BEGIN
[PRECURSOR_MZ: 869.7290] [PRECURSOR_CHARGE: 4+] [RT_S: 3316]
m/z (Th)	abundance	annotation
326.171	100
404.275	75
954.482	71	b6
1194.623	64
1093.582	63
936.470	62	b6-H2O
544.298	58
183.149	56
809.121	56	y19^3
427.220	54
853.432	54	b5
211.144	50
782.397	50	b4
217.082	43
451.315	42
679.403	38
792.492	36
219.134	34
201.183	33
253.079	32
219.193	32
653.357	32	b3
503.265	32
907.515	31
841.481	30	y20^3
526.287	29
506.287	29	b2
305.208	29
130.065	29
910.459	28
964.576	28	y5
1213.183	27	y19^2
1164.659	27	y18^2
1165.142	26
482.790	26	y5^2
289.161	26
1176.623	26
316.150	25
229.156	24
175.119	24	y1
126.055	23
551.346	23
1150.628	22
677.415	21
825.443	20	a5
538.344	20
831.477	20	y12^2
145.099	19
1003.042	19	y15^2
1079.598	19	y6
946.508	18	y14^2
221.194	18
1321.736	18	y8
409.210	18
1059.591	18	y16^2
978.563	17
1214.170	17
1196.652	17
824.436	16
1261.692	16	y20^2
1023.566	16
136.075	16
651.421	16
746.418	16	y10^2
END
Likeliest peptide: (itraq8)-SNFEATPPPILIDN(deam)GLAVLEN(deam)DK(itraq8)IER 95%
Mods: an iTRAQ 8-plex tag on the N-terminus, deamidation on N14, deamidation on N21 and an iTRAQ 8-plex tag on K23
Molecular formula: C141[13C]14H251N37[15N]2O50
Monoisotopic mass: 3474.8707 Da
Precursor error: +4.6 ppm
Bonds covered: 16 of 25
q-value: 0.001
Precursor neutral mass: 3474.887 Da

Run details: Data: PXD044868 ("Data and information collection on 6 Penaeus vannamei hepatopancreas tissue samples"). The sample was sourced from Penaeus vannamei. Conditions of this sample: material: hepatopancreas; treatment: white spot syndrome virus infection; time: 12 h post infection. Digestion protease: trypsin. Which instrument? Q Exactive HF.